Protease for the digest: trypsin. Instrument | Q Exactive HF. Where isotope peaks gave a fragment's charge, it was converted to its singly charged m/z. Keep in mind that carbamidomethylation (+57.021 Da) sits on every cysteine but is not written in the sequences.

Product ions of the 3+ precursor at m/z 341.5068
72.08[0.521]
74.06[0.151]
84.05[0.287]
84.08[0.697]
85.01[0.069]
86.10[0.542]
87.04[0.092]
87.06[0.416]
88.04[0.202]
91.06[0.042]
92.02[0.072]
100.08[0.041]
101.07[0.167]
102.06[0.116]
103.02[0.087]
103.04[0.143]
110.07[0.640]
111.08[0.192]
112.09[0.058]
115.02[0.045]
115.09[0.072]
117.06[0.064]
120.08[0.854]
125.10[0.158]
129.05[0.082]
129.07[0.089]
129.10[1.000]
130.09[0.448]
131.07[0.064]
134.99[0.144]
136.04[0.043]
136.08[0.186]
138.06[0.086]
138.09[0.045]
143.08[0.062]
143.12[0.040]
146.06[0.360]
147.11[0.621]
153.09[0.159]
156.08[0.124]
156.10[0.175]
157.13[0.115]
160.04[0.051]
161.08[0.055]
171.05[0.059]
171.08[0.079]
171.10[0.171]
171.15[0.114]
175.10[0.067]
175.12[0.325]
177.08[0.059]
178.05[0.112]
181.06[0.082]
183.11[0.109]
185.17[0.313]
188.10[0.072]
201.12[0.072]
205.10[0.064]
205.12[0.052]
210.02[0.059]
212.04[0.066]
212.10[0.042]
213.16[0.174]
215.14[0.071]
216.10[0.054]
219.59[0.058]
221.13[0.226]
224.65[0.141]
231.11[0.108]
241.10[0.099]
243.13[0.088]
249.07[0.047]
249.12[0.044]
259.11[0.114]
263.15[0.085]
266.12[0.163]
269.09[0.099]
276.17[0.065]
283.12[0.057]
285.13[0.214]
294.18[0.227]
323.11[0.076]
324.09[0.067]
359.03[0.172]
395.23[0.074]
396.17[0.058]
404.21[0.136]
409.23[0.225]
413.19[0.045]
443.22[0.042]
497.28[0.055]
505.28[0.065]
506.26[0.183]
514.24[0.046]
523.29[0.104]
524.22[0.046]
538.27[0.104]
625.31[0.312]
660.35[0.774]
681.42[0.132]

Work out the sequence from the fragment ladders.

With a charge of 3+, the precursor at m/z 341.5068 amounts to 1021.499 Da as a neutral molecule.

The y series goes from the C-terminus, and its starting value is water plus a proton (19.018):
y1 147.11: +128.09 = K
y2 294.18: +147.07 = F
y3 395.23: +101.05 = T
y4 523.29: +128.06 = Q
y5 660.35: +137.06 = H
Beyond the last y ion, up to the whole peptide (MH+): 362.16 = an unresolved gap

The steps fix {362.16}HQTFK, where a mass stands for residues that they leave open.

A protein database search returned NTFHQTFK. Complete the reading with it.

NTF accounts for the 362.16 gap (calc. 362.159).
The peptide's calculated mass is 1021.498 Da.

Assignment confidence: very strong
Ions assigned:
147.11  y(1)
74.06  y(1)^2
294.18  y(2)
395.23  y(3)
523.29  y(4)
660.35  y(5)
404.21  y(6)^2
216.10  b(2)
129.10  y(1)-H2O
130.09  y(1)-NH3
276.17  y(2)-H2O
505.28  y(4)-H2O
506.26  y(4)-NH3
87.06  a(1)
188.10  a(2)
413.19  FHQ internal
514.24  TFHQ internal
84.05  imm. Q-NH3
84.08  imm. K-NH3
101.07  imm. Q
110.07  imm. H
120.08  imm. F